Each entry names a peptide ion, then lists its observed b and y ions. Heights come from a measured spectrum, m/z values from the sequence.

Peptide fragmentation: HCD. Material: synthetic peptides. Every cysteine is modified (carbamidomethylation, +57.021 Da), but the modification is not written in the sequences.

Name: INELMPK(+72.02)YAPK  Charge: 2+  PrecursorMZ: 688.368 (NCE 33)
1262.645 [7] = y10,
1148.602 [18] = y9,
1019.559 [17] = y8,
906.475 [36] = y7,
775.435 [100] = y6,
678.382 [7] = y5,
478.266 [15] = y4,
470.261 [4] = b4,
388.221 [3] = y6++,
357.177 [70] = b3,
315.203 [12] = y3,
244.166 [30] = y2,
228.134 [46] = b2,
147.113 [19] = y1

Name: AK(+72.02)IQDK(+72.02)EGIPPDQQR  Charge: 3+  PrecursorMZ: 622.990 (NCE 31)
1127.594 [4] = b9,
1014.510 [2] = b8,
910.474 [6] = y8,
898.463 [5] = y14++,
853.453 [8] = y7,
828.446 [5] = b6,
798.405 [4] = y13++,
740.369 [100] = y6,
643.316 [13] = y5,
628.330 [3] = b5,
564.301 [3] = b9++,
546.263 [6] = y4,
513.303 [19] = b4,
507.759 [1] = b8++,
431.236 [13] = y3,
414.727 [2] = b6++,
385.245 [12] = b3,
370.688 [55] = y6++,
322.162 [1] = y5++,
303.178 [1] = y2,
272.160 [18] = b2,
175.119 [36] = y1

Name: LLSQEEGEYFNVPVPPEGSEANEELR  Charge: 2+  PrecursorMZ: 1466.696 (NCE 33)
1883.913 [3] = y17,
1736.845 [6] = y16,
1622.802 [6] = y15,
1523.734 [72] = y14,
1506.711 [5] = b13,
1409.658 [3] = b12,
1327.612 [100] = y12,
1310.590 [15] = b11,
1230.560 [8] = y11,
1133.507 [4] = y10,
1049.479 [3] = b9,
1004.464 [14] = y9,
947.443 [3] = y8,
886.415 [3] = b8,
860.411 [3] = y7,
757.373 [2] = b7,
731.368 [9] = y6,
660.331 [2] = y5,
571.309 [3] = b5,
417.246 [3] = y3,
288.203 [5] = y2,
175.119 [5] = y1

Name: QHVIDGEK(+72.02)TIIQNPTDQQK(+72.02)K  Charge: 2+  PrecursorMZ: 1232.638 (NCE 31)
1989.988 [1] = b17,
1986.998 [15] = y16,
1871.971 [15] = y15,
1861.929 [3] = b16,
1685.907 [9] = y13,
1548.802 [6] = b13,
1485.791 [21] = y12,
1434.759 [6] = b12,
1384.743 [4] = y11,
1306.700 [5] = b11,
1271.659 [71] = y10,
1193.616 [36] = b10,
1159.585 [16] = b19++,
1158.575 [49] = y9,
1080.532 [9] = b9,
1030.516 [41] = y8,
979.484 [20] = b8,
916.473 [100] = y7,
819.421 [3] = y6,
779.368 [21] = b7,
718.373 [12] = y5,
650.326 [7] = b6,
603.346 [33] = y4,
593.304 [3] = b5,
478.277 [4] = b4,
475.287 [8] = y3,
365.193 [35] = b3,
347.229 [31] = y2,
266.125 [38] = b2,
147.113 [2] = y1

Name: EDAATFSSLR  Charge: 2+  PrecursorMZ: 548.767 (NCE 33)
967.484 [8] = y9,
852.457 [36] = y8,
781.420 [47] = y7,
710.383 [100] = y6,
609.336 [79] = y5,
462.267 [59] = y4,
387.151 [2] = b4,
375.235 [13] = y3,
316.114 [20] = b3,
288.203 [5] = y2,
245.077 [31] = b2,
175.119 [26] = y1

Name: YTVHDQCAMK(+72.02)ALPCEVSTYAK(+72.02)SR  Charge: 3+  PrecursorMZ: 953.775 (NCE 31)
1377.593 [10] = b11,
1299.587 [2] = b21++,
1248.569 [11] = y20++,
1199.529 [4] = b20++,
1122.526 [2] = y18++,
1112.558 [67] = y9,
988.439 [22] = b16++,
983.516 [48] = y8,
975.399 [16] = b8,
942.963 [37] = y15++,
884.447 [100] = y7,
797.415 [53] = y6,
744.331 [3] = b6,
696.367 [55] = y5,
616.273 [9] = b5,
533.304 [47] = y4,
501.246 [14] = b4,
492.261 [5] = y8++,
462.267 [28] = y3,
364.187 [5] = b3,
262.151 [24] = y2,
175.119 [80] = y1

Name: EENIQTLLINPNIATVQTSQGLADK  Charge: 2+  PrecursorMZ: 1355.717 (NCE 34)
1656.855 [25] = y16,
1542.812 [46] = y15,
1218.632 [48] = y12,
1147.595 [38] = y11,
1046.548 [21] = y10,
947.479 [74] = y9,
941.494 [12] = b8,
828.410 [17] = b7,
819.421 [67] = y8,
718.373 [53] = y7,
715.326 [19] = b6,
631.341 [23] = y6,
503.282 [53] = y5,
486.219 [50] = b4,
446.261 [24] = y4,
373.135 [100] = b3,
333.177 [25] = y3,
262.140 [16] = y2,
259.092 [42] = b2,
147.113 [7] = y1

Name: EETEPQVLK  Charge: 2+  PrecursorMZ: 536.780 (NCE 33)
943.509 [1] = y8,
814.467 [24] = y7,
713.419 [9] = y6,
584.377 [100] = y5,
487.324 [4] = y4,
360.140 [1] = b3,
359.265 [14] = y3,
292.692 [4] = y5++,
260.197 [11] = y2,
259.092 [9] = b2,
244.166 [1] = y4++,
147.113 [15] = y1

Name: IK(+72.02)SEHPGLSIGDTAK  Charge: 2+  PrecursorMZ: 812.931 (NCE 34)
1511.770 [1] = y14,
1478.749 [4] = b14,
1407.711 [4] = b13,
1311.654 [24] = y13,
1306.664 [12] = b12,
1224.622 [5] = y12,
1191.637 [2] = b11,
1134.615 [3] = b10,
1095.579 [13] = y11,
1021.531 [7] = b9,
958.520 [100] = y10,
934.499 [8] = b8,
861.468 [13] = y9,
821.415 [5] = b7,
804.446 [7] = y8,
764.394 [1] = b6,
756.389 [14] = y14++,
704.359 [1] = b13++,
691.362 [12] = y7,
667.341 [32] = b5,
656.331 [9] = y13++,
653.836 [3] = b12++,
612.815 [2] = y12++,
604.330 [6] = y6,
596.322 [1] = b11++,
548.293 [4] = y11++,
530.282 [8] = b4,
511.269 [2] = b9++,
491.246 [17] = y5,
479.764 [2] = y10++,
434.225 [8] = y4,
401.239 [11] = b3,
319.198 [17] = y3,
314.207 [25] = b2,
218.150 [12] = y2,
147.113 [26] = y1

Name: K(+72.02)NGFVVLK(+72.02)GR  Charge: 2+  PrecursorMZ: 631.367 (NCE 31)
1087.615 [1] = b9,
1061.610 [38] = y9,
1030.593 [1] = b8,
947.567 [100] = y8,
890.546 [33] = y7,
830.477 [1] = b7,
743.477 [81] = y6,
717.393 [2] = b6,
644.409 [81] = y5,
618.325 [6] = b5,
545.341 [59] = y4,
544.311 [1] = b9++,
519.256 [12] = b4,
432.257 [30] = y3,
372.188 [40] = b3,
315.166 [52] = b2,
232.140 [39] = y2,
175.119 [20] = y1